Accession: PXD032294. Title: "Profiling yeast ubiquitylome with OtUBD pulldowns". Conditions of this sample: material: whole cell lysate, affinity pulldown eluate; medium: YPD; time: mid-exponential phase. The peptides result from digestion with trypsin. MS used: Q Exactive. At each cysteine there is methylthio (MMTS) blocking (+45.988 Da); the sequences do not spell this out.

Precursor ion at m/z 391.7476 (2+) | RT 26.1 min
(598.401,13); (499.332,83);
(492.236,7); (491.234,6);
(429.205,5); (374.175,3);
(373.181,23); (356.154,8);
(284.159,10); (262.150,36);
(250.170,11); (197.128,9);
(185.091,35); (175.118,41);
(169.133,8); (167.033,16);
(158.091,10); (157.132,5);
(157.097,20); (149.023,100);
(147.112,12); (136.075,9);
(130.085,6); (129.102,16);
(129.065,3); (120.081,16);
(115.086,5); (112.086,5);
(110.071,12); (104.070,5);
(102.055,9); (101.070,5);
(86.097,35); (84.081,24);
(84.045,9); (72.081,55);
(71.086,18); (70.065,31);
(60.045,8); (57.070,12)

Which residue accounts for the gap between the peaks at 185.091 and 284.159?
A difference of 99.068 is observed; it matches valine (V), residue mass 99.068.

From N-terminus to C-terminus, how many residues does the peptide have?
Its length is 7 residues.

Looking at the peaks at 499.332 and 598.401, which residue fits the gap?
The spacing of 99.069 matches valine (V), whose residue mass is 99.068.

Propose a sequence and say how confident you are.
1. SPVPVKR	0.90

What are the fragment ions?
499.33: y4
72.08: immonium V
175.12: y1
185.09: b2
70.07: immonium P
84.08: immonium K-NH3
157.10: a2
598.40: y5
250.17: y4++
284.16: b3
158.09: y1-NH3
197.13: internal-PV
60.05: a1
169.13: internal-PV-CO
112.09: immonium R-NH3

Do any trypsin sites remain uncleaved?
1 missed: after K6.

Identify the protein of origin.
Eukaryotic translation initiation factor 3 subunit I (TIF34, P40217), residues 92 to 98.

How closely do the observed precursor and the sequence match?
Since the calculated m/z is 391.7478, the error works out to -0.5 ppm.